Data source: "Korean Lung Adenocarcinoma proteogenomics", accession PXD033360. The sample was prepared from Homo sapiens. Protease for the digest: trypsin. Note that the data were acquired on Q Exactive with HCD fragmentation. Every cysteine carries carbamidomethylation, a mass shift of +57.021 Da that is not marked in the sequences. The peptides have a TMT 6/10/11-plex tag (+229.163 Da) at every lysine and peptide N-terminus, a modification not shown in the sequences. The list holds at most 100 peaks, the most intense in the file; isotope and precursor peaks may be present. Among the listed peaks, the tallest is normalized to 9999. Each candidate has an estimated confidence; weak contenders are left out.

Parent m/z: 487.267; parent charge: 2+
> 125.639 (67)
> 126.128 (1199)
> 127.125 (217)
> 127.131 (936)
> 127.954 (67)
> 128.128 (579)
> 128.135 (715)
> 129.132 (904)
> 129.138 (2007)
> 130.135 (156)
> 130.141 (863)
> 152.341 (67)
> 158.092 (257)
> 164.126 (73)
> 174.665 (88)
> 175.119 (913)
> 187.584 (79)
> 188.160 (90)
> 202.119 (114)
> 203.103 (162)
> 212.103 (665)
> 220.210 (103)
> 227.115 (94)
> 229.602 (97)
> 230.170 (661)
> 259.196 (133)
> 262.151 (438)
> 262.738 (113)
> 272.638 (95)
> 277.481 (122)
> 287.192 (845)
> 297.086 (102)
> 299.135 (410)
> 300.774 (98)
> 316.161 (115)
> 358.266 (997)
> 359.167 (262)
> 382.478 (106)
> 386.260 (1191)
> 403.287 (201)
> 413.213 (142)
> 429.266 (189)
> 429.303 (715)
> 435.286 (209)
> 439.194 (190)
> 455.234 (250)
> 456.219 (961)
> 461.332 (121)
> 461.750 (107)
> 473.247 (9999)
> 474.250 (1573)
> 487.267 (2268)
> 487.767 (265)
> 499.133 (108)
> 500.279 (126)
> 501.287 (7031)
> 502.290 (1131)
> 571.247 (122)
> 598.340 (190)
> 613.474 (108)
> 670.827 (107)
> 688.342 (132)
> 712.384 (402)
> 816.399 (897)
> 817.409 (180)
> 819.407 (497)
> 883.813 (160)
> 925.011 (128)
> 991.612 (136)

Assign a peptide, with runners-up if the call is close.
GVDPNSR (confidence 0.99)

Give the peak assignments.
mz,ion
175.119,y(1)
262.151,y(2)
473.247,y(4)
287.192,b(1)
386.260,b(2)
501.287,b(3)
598.340,b(4)
712.384,b(5)
158.092,y(1)-NH3
359.167,y(3)-NH3
455.234,y(4)-H2O
456.219,y(4)-NH3
571.247,y(5)-NH3
259.196,a(1)
358.266,a(2)
487.267,prec++
212.103,internal PN
299.135,internal PNS
230.170,whole tag
126.128,reporter ion
127.125,reporter ion
127.131,reporter ion
128.128,reporter ion
128.135,reporter ion
129.132,reporter ion
129.138,reporter ion
130.135,reporter ion
130.141,reporter ion
474.250,y(4) 13C
487.767,prec++ 13C
502.290,b(3) 13C

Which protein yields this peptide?
Jupiter microtubule associated homolog 1 (JPT1, Q9UK76), residues 9 to 15.

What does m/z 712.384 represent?
m/z 712.384 is identified as b(5), representing the first 5 residues (GVDPN), charge 1+.